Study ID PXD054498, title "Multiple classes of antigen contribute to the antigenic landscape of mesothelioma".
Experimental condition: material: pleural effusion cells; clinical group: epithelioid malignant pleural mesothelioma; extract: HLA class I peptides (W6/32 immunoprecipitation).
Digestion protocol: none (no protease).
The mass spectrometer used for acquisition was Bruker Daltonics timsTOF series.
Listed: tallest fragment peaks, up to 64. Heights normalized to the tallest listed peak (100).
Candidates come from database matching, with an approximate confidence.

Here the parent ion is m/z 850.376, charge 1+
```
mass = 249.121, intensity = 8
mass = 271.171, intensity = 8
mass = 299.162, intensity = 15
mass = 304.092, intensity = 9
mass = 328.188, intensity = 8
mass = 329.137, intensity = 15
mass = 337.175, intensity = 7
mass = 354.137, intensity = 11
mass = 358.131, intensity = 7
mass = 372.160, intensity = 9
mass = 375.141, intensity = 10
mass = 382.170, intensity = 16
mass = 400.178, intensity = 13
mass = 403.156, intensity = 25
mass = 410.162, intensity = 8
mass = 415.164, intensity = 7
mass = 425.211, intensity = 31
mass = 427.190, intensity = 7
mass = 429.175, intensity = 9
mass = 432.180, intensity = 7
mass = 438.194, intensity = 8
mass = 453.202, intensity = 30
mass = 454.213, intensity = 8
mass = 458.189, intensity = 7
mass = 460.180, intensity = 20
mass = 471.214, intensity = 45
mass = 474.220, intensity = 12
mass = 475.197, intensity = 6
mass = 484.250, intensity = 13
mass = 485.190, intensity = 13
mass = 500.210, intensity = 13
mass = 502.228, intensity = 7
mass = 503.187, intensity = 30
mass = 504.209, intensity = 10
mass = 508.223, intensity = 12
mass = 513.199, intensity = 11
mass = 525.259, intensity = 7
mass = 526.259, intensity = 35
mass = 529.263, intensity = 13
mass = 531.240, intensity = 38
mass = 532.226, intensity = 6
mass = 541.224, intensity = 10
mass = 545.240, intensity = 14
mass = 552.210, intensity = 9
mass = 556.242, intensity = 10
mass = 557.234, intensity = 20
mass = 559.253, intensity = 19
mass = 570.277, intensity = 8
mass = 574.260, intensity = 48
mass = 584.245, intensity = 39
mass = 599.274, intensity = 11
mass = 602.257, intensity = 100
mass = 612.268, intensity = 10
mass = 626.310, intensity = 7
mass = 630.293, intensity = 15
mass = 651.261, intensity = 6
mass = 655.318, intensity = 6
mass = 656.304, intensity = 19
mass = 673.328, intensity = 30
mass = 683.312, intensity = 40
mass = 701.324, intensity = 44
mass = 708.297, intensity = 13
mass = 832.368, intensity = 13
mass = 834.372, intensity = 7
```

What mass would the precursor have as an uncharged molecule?
849.369 Da, found by subtracting 1.00728 from the m/z and multiplying the difference by 1.

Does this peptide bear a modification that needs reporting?
No reportable modification.

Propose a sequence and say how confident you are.
AAGVGDMVM
Probability: 0.99

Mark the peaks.
249.121: y2 +VM
552.210: y5 +GDM
651.261: y6 +V
708.297: y7 +G
299.162: b4
471.214: b6 +GD
602.257: b7 +M
701.324: b8 +V
453.202: b6-H2O
584.245: b7-H2O
683.312: b8-H2O
271.171: a4
574.260: a7
673.328: a8
832.368: precursor-H2O
304.092: internal-GDM
329.137: internal-GVGD
403.156: internal-VGDM
454.213: b6-H2O 13C

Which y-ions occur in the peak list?
y2, y5, y6 and y7.

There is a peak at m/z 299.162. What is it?
What appears at m/z 299.162 is b4, namely the first 4 residues (AAGV), charge 1+.

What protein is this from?
Large ribosomal subunit protein uL14 (RPL23, P62829), residues 54 to 62.

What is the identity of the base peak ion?
Peak m/z 602.257 -> b7: the first 7 residues (AAGVGDM), charge 1+.